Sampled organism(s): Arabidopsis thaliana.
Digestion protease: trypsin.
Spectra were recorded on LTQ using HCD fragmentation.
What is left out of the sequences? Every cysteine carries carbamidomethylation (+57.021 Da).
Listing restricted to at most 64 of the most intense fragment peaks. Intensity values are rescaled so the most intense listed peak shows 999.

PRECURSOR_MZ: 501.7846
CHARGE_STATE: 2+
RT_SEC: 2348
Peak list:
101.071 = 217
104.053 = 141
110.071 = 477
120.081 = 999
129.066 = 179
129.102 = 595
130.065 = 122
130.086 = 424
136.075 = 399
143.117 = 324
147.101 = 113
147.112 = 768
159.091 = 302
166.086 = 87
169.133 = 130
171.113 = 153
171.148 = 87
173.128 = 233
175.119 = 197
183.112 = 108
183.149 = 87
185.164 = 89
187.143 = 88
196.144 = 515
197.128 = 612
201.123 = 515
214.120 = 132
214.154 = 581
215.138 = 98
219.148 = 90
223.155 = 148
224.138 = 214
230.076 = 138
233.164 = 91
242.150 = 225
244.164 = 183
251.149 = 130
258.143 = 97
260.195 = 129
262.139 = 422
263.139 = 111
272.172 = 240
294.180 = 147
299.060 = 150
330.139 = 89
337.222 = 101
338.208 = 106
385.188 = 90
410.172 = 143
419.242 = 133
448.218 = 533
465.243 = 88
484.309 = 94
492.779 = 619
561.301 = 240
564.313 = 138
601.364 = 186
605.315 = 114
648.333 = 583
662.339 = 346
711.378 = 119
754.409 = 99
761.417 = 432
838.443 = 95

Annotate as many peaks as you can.
147.112 (y_1) | 262.139 (y_2) | 448.218 (y_3) | 561.301 (y_4) | 648.333 (y_5) | 761.417 (y_6) | 242.150 (b_2) | 129.102 (y_1-H2O) | 130.086 (y_1-NH3) | 224.138 (b_2-H2O) | 337.222 (b_3-H2O) | 338.208 (b_3-NH3) | 838.443 (b_7-H2O) | 101.071 (a_1) | 214.154 (a_2) | 492.779 (parent-H2O++) | 159.091 (immonium W)

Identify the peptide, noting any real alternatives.
QILSIWDK [99%]
Apparently also in the isolation window: HLDVVFFK [z=2] - 251.149 (b_2) | 294.180 (y_2) | 465.243 (b_4) | 564.313 (b_5) | 711.378 (b_6) | 754.409 (y_6)